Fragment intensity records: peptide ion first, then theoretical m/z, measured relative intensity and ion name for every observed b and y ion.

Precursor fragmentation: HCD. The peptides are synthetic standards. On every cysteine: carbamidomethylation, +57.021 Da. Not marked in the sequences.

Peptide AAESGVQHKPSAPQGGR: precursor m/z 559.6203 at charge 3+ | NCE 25
[
908.46|12 (b9)
803.41|15 (y16++)
769.40|24 (y8)
767.89|100 (y15++)
703.37|91 (y14++)
659.85|38 (y13++)
631.34|13 (y12++)
582.29|20 (b12++)
581.81|9 (y11++)
517.78|16 (y10++)
514.27|15 (y5)
454.73|16 (b9++)
449.25|11 (y9++)
385.20|28 (y8++)
359.16|7 (b4)
272.12|13 (b3)
257.64|10 (y5++)
143.08|38 (b2)
]

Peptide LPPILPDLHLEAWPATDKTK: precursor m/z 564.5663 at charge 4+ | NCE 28
[
1309.75|1 (b12)
1259.66|2 (y11)
1146.58|2 (y10)
1017.54|3 (y9)
974.53|4 (y17++)
946.50|4 (y8)
917.99|27 (y16++)
861.45|38 (y15++)
812.92|1 (y14++)
760.42|37 (y7)
755.41|10 (y13++)
748.42|4 (b13++)
746.44|2 (b7)
698.86|3 (y12++)
682.37|100 (y18+++)
663.37|18 (y6)
655.38|14 (b12++)
630.34|7 (y11++)
619.86|3 (b11++)
612.33|8 (y16+++)
592.33|28 (y5)
574.63|6 (y15+++)
573.79|2 (y10++)
555.34|1 (b10++)
534.36|6 (b5)
509.27|1 (y9++)
503.94|14 (y13+++)
498.80|1 (b9++)
491.28|6 (y4)
473.75|2 (y8++)
466.25|2 (y12+++)
421.28|4 (b4)
380.71|46 (y7++)
376.26|4 (y3)
308.20|2 (b3)
296.67|4 (y5++)
248.16|3 (y2)
211.14|96 (b2)
188.63|1 (y3++)
147.11|2 (y1)
]

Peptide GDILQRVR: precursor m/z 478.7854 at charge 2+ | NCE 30
[
782.45|5 (b7)
683.38|8 (b6)
671.43|4 (y5)
558.35|4 (y4)
450.27|2 (y7++)
430.29|2 (y3)
399.22|2 (b4)
392.76|100 (y6++)
336.22|5 (y5++)
286.14|12 (b3)
279.68|2 (y4++)
274.19|4 (y2)
175.12|20 (y1)
173.06|2 (b2)
]

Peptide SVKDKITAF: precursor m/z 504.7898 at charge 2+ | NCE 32
[
843.49|17 (b8)
822.47|100 (y7)
772.46|20 (b7)
694.38|40 (y6)
671.41|23 (b6)
579.35|8 (y5)
558.32|14 (b5)
461.27|13 (y8++)
451.26|2 (y4)
430.23|11 (b4)
422.25|19 (b8++)
411.74|64 (y7++)
386.73|6 (b7++)
338.17|6 (y3)
315.20|9 (b3)
237.12|41 (y2)
187.11|36 (b2)
166.09|77 (y1)
]

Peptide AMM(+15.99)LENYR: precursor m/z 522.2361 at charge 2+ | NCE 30
[
972.43|1 (y7)
841.39|70 (y6)
694.35|100 (y5)
581.27|52 (y4)
486.72|16 (y7++)
463.20|1 (b4)
452.23|22 (y3)
421.20|20 (y6++)
350.12|22 (b3)
338.18|8 (y2)
203.08|23 (b2)
175.12|13 (y1)
]

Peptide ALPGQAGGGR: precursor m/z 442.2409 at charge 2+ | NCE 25
[
699.35|16 (y8)
602.30|4 (y7)
545.28|2 (y6)
417.22|3 (y5)
406.72|1 (y9++)
350.18|100 (y8++)
346.18|3 (y4)
289.16|1 (y3)
273.14|1 (y6++)
185.13|5 (b2)
175.12|1 (y1)
]

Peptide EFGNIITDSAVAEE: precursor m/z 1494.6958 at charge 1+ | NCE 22
[
1347.64|38 (b13)
1218.60|48 (b12)
1218.58|48 (y12)
1147.56|100 (b11)
1048.49|44 (b10)
977.46|16 (b9)
934.44|13 (y9)
890.43|21 (b8)
821.35|26 (y8)
775.40|7 (b7)
674.35|14 (b6)
605.28|3 (y6)
561.27|11 (b5)
447.21|3 (y4)
]

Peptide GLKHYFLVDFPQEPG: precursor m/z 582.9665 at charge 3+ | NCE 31
[
1220.65|11 (b10)
1073.58|5 (b9)
958.55|4 (b8)
859.48|3 (b7)
788.89|2 (y13++)
787.90|4 (b13++)
746.40|3 (b6)
723.38|4 (b12++)
659.35|3 (b11++)
610.83|13 (b10++)
599.33|3 (b5)
537.29|8 (b9++)
479.78|2 (b8++)
436.27|1 (b4)
430.24|1 (b7++)
302.13|1 (y3)
173.09|100 (y2)
171.11|1 (b2)
]

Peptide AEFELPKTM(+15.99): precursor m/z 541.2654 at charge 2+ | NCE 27
[
1010.49|1 (y8)
881.44|36 (y7)
734.38|24 (y6)
605.33|43 (y5)
590.28|4 (b5)
505.75|1 (y8++)
492.25|100 (y4)
477.20|14 (b4)
441.23|16 (y7++)
395.20|4 (y3)
348.16|11 (b3)
303.17|1 (y5++)
267.10|5 (y2)
246.63|1 (y4++)
201.09|35 (b2)
166.05|4 (y1)
]